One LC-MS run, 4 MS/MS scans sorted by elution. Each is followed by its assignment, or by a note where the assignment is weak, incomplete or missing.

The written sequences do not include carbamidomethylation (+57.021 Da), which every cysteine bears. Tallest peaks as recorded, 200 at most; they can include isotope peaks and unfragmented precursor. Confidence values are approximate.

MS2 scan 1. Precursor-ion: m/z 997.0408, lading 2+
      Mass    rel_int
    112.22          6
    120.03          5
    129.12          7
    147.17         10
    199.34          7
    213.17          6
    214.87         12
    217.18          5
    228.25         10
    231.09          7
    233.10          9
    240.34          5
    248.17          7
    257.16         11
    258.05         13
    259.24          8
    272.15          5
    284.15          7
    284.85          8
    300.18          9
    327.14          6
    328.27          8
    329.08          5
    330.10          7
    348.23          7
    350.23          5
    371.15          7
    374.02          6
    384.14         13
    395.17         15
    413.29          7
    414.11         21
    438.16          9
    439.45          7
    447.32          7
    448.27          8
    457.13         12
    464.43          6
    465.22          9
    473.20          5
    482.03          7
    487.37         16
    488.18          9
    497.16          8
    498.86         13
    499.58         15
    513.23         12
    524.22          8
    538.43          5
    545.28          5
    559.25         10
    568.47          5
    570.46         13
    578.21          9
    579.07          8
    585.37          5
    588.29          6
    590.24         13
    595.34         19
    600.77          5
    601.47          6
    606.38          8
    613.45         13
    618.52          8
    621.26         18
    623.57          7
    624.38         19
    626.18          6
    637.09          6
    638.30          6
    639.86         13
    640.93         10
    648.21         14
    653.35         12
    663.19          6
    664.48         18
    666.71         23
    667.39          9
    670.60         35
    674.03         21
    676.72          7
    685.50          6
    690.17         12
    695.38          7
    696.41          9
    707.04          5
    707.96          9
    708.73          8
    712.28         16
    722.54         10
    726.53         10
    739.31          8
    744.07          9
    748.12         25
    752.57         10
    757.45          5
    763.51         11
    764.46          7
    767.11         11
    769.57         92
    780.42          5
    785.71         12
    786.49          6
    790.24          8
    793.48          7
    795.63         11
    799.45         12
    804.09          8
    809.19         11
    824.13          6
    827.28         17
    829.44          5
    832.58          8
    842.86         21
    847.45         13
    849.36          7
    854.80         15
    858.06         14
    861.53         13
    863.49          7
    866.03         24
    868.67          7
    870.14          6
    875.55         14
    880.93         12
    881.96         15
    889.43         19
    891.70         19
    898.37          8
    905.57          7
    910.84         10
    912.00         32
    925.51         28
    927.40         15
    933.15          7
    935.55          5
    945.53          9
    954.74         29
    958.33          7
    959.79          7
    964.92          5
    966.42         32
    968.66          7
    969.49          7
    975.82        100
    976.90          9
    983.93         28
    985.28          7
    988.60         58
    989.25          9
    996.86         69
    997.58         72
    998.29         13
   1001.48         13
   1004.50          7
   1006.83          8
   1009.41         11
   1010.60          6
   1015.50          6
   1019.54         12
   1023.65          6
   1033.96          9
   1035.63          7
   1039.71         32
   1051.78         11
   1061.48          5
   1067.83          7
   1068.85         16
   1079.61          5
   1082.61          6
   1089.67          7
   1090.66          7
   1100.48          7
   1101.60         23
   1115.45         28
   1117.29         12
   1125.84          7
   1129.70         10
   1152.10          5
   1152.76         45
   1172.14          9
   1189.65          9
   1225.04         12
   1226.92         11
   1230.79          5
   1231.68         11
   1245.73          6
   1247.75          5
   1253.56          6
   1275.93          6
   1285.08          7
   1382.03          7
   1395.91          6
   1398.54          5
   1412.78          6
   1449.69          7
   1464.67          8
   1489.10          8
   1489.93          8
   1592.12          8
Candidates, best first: {"[+43.0058]-GAPDDLTKLNGVGPQLVQK": "85%"}
Mods: carbamylation on the N-terminus
Backbone bonds with an ion: 10 of 18
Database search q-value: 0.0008
Order not shown by the fragments: G1-A2, P3-D4, L6-K8, G13-Q15, L16-Q18
Fragment matches:
147.17 → y1+
384.14 → b4+
487.37 → y4+
685.50 → a7+
695.38 → b7-H2O+
748.12 → y14++
752.57 → y7-NH3+
769.57 → y7+
868.67 → y8+
912.00 → y17++
925.51 → y9+
1039.71 → y10+
1152.76 → y11+

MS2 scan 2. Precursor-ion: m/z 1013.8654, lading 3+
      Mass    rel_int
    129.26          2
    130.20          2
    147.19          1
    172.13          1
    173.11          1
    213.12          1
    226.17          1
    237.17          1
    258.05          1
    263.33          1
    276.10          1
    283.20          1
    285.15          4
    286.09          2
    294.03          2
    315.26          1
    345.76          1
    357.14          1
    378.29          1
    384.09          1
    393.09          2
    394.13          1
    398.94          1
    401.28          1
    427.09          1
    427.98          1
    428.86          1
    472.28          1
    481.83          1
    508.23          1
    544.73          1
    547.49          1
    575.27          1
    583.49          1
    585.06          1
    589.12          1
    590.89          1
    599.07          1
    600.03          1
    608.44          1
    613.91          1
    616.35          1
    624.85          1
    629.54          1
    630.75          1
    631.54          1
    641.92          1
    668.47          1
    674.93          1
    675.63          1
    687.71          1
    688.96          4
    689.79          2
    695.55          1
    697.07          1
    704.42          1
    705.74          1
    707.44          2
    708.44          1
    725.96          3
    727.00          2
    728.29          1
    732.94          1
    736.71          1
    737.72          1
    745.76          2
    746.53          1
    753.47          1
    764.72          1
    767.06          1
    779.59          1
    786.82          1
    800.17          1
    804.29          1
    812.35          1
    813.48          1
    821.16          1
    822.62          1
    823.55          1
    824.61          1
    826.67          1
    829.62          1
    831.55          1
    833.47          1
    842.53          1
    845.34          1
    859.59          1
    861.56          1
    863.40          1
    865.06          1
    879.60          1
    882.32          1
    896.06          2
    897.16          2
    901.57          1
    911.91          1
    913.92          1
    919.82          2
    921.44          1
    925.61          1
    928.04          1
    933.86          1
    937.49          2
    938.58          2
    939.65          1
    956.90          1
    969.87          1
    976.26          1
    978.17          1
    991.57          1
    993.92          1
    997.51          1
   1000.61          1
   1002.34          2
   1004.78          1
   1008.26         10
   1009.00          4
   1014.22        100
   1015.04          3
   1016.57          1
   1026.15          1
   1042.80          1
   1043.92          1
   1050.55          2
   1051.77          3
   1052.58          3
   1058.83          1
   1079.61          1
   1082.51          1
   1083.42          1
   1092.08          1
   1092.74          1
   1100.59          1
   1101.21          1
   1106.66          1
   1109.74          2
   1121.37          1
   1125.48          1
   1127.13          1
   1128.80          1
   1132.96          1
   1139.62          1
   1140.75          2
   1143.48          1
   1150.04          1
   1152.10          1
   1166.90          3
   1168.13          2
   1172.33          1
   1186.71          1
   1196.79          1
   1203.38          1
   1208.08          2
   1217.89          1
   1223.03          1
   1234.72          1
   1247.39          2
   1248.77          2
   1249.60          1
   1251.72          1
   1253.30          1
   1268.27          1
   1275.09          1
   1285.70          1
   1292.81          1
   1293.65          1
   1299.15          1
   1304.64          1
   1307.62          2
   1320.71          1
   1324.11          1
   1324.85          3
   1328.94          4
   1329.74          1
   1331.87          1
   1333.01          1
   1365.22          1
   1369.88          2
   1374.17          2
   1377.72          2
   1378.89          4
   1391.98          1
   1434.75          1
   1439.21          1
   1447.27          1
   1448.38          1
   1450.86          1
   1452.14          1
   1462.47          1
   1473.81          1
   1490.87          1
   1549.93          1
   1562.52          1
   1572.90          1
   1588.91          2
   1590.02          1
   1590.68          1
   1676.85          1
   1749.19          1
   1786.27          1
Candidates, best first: {"NGIVYTLDRTDGALVSANKLDDTVN[+0.9840]VFK": "35%", "NGIVYTLDRTDGALVSAN[+0.9840]KLDDTVNVFK": "35%"}
These differ only in where the modification sits.
Fragment matches for the first candidate:
147.19 → y1+
172.13 → b2+
276.10 → y2-H2O+
285.15 → b3+
294.03 → y2+
384.09 → b4+
393.09 → y3+
394.13 → y3+ 13C
508.23 → y4+
624.85 → b11++
688.96 → b13++
745.76 → b14++
823.55 → y7+
824.61 → y7+ 13C
865.06 → b17-H2O++
921.44 → y8-NH3+
1004.78 → y19++
1008.26 → p-H2O+++
1042.80 → b20-H2O++
1082.51 → y20++
1166.90 → b22++
1196.79 → y22++
1247.39 → y23++
1248.77 → b11+
1249.60 → b11+ 13C
1293.65 → y11+
1324.11 → b25++
1328.94 → y24++
1374.17 → b26++
1447.27 → b27++
1588.91 → b15+
1590.02 → b15+ 13C

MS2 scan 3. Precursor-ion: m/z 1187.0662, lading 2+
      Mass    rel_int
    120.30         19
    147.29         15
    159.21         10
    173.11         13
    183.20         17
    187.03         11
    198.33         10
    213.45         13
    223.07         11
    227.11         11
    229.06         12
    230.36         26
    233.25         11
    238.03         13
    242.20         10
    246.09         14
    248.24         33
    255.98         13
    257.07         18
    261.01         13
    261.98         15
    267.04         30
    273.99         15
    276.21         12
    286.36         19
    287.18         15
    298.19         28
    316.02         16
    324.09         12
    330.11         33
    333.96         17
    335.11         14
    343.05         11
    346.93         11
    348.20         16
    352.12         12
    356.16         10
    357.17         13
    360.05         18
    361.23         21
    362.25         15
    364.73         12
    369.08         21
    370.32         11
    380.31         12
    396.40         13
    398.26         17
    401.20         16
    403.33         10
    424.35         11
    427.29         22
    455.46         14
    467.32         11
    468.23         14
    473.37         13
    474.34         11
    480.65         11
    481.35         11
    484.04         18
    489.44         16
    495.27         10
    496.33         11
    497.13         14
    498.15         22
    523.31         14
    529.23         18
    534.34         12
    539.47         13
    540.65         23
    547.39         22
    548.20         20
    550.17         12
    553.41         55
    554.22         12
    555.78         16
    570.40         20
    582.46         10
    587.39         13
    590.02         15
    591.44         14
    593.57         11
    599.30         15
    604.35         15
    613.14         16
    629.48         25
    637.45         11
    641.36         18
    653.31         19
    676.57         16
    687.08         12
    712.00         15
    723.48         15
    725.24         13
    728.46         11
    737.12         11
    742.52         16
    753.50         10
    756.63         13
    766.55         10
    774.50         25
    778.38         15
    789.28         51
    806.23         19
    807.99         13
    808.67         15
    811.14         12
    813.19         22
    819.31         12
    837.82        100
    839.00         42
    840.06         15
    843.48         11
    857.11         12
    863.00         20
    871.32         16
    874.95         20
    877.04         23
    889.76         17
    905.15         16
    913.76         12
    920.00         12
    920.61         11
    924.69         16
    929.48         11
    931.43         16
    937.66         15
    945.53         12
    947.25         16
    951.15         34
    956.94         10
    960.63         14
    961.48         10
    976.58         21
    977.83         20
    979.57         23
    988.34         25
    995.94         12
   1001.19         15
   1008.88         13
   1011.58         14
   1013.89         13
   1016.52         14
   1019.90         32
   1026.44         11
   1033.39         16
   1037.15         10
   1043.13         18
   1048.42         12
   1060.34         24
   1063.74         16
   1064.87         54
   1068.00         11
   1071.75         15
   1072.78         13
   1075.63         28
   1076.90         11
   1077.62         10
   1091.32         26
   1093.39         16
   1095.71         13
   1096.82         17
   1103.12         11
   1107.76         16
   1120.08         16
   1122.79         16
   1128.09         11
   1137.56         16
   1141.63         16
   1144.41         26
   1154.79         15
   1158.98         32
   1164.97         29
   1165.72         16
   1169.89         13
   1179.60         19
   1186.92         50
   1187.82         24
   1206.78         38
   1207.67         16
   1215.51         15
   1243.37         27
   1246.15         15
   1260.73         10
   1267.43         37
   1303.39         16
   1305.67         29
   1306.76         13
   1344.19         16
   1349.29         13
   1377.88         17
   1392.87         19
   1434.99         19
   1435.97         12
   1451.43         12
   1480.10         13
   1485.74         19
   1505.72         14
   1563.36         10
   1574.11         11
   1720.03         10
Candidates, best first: {"FLSFGESGNGAVMVDNAEWLTK with an M+1 precursor": "80%"}
Fragment matches:
147.29 → y1+
159.21 → immonium W
233.25 → a2+
248.24 → y2+
330.11 → b3-H2O+
348.20 → b3+
361.23 → y3+
467.32 → a4+
495.27 → b4+
534.34 → b5-H2O+
547.39 → y4+
676.57 → y5+
976.58 → y8+
979.57 → b10-NH3+
1075.63 → y9+
1206.78 → y10+
1207.67 → y10+ 13C
1305.67 → y11+
1306.76 → y11+ 13C

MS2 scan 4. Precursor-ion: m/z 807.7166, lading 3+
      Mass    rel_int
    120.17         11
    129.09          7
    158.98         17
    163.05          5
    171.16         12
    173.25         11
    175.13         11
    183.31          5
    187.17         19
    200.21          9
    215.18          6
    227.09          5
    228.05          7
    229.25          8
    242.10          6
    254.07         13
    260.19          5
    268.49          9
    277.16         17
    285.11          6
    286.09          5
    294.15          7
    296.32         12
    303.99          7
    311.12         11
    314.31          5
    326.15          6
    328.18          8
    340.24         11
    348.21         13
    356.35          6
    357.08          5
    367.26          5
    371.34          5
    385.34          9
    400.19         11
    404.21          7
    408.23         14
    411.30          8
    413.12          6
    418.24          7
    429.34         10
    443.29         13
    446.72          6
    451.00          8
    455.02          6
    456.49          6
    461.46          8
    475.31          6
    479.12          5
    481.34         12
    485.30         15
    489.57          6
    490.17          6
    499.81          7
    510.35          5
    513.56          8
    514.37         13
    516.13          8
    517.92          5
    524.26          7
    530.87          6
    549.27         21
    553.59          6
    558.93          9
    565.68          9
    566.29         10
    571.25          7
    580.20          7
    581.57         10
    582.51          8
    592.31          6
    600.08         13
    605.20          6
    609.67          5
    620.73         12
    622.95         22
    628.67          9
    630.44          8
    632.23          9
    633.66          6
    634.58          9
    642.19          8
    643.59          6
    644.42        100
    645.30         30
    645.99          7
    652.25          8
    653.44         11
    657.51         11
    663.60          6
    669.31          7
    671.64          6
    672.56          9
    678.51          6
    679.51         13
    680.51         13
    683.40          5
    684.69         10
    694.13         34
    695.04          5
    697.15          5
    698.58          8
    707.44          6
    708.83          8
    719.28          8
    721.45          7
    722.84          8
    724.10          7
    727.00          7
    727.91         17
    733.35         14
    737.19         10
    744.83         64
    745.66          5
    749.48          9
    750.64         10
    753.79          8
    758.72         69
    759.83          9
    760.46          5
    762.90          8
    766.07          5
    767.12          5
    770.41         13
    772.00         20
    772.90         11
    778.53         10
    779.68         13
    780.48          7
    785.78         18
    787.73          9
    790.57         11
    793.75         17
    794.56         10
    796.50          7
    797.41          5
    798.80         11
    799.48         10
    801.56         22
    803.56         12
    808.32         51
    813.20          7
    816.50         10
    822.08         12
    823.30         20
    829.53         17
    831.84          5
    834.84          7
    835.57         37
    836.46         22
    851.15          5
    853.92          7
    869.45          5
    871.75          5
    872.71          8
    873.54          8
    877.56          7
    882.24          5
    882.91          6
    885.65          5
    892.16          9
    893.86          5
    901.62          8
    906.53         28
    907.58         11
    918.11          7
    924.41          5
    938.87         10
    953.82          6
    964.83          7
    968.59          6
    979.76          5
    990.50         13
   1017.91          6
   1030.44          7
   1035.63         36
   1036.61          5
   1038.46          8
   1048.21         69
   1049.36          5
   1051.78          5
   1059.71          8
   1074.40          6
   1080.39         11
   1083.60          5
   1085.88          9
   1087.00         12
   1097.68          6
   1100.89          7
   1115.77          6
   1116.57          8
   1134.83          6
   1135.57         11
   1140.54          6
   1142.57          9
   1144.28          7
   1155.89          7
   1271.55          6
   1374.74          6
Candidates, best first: {"[+43.0058]-FHDTDRLTEEVEAGVLDFER": "85%"}
Mods: carbamylation on the N-terminus
Backbone bonds with an ion: 12 of 19
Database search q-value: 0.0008
Order not shown by the fragments: T4-R6, L7-E10, D17-E19
Fragment matches:
120.17 → immonium F
175.13 → y1+
328.18 → b2+
408.23 → b6++
443.29 → b3+
566.29 → y4+
644.42 → b10++
679.51 → y5+
694.13 → b11++
744.83 → y19+++
758.72 → b12++
778.53 → y6+
835.57 → y7+
836.46 → y7+ 13C
906.53 → y8+
907.58 → y8+ 13C
1035.63 → y9+
1036.61 → y9+ 13C

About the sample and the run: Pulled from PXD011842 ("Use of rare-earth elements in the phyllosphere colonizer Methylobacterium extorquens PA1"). The analysed material came from Methylorubrum extorquens PA1. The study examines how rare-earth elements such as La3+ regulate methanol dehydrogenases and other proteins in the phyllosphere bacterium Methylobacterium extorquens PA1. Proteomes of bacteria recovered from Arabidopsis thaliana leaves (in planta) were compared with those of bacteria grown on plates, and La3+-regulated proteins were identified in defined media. The proteins had been digested by trypsin. Acquired on Orbitrap Fusion with HCD. Fragment masses are of low resolution, good to about 0.5 m/z.